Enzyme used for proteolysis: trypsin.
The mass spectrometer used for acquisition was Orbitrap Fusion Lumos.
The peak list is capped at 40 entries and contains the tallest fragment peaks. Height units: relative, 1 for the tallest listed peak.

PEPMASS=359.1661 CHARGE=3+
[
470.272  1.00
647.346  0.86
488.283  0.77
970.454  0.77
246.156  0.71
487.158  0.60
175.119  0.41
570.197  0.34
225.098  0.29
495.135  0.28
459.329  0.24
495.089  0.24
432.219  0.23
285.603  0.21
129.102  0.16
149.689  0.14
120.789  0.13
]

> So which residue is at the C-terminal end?
Arginine, i.e. R.

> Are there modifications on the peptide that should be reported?
Yes, oxidation on M3.

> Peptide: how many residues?
Number of residues: 9.

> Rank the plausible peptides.
SHM(ox)DTELAR
Reliability: firm

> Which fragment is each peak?
175.119 is y1, 225.098 is b2, 246.156 is y2, 285.603 is b5-18^2, 470.272 is y4-18, 487.158 is b4, 488.283 is y4, 570.197 is b5-18